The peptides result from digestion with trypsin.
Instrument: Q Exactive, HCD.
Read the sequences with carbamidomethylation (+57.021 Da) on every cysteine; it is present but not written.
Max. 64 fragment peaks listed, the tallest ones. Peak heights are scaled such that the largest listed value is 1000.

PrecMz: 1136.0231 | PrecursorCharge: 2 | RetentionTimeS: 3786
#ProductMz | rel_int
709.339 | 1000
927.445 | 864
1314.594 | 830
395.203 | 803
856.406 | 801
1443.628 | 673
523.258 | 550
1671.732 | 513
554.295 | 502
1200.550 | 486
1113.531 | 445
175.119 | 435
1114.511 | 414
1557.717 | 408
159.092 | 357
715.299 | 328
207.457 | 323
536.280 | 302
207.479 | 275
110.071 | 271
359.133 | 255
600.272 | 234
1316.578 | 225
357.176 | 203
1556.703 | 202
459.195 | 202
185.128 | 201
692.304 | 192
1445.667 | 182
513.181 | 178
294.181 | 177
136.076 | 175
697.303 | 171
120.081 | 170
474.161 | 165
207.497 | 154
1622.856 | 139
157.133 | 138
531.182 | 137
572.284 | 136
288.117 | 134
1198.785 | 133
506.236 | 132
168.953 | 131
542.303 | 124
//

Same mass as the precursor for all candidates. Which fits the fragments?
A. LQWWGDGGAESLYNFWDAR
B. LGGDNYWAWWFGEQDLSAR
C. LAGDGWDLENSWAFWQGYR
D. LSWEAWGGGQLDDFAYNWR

Select C (LAGDGWDLENSWAFWQGYR). Matched b and y ions: 1 for A, 1 for B, 16 for C and 4 for D.

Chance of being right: 0.99
Interpreted peaks:
175.119  y1
395.203  y3
523.258  y4
709.339  y5
856.406  y6
927.445  y7
1113.531  y8
1200.550  y9
1314.594  y10
1443.628  y11
1556.703  y12
1671.732  y13
185.128  b2
357.176  b4
600.272  b6
715.299  b7
506.236  y4-NH3
692.304  y5-NH3
697.303  b7-H2O
157.133  a2
572.284  a6
359.133  DGW internal
459.195  NSWA internal
474.161  DGWD internal
120.081  imm. F
136.076  imm. Y
159.092  imm. W